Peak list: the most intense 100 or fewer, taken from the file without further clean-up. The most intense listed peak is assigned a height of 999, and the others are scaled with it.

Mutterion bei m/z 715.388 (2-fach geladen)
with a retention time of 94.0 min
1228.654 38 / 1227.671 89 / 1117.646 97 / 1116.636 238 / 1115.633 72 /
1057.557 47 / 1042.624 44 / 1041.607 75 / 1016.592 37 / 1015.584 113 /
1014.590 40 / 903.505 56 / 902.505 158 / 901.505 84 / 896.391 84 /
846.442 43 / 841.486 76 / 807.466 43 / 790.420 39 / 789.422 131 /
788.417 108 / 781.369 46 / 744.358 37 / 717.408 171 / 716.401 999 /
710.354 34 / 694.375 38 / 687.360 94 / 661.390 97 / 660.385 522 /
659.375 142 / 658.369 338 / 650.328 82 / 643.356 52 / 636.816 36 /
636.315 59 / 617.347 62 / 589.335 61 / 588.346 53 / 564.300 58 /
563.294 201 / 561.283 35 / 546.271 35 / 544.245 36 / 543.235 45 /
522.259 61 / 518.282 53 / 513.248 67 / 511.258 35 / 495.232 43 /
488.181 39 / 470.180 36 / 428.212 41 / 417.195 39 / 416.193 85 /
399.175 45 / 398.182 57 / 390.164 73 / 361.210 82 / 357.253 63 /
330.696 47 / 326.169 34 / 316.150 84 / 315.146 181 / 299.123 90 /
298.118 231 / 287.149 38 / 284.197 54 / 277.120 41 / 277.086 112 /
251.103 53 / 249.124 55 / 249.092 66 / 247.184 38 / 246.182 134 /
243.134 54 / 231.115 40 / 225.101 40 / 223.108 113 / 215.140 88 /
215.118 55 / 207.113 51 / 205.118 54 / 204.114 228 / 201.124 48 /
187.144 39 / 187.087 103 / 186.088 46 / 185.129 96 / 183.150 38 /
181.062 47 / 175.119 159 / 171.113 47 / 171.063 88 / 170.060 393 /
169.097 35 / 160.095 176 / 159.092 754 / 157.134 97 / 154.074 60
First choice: WQTLIEANIDVK, probability 0.99
Monoisotopic mass: 1428.7613 Da | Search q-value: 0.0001 | Taxon: Bombyx mori | Order not shown by the fragments: W1-Q2, E6-A7, N8-I9, V11-K12
Ion assignments: W immonium at 159.092, W immonium M+1 at 160.095, y(2) at 246.182, y(2) M+1 at 247.184, a(2) at 287.149, b(2)-NH3 at 298.118, b(2)-NH3 M+1 at 299.123, b(2) at 315.146, b(2) M+1 at 316.150, y(3) at 361.210, b(3)-H2O at 398.182, b(3)-NH3 at 399.175, b(3) at 416.193, b(3) M+1 at 417.195, y(5) at 588.346, y(7) at 788.417, y(8) at 901.505, y(9) at 1014.590, y(10) at 1115.633

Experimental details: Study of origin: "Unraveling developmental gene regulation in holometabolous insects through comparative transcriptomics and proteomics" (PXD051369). Source species: Bombyx mori. Sample conditions: material: whole animal; time: egg, freshly laid (white); stage: egg. Digestion enzyme: trypsin. The mass spectrometer used was Orbitrap Exploris 480, with HCD as the fragmentation method.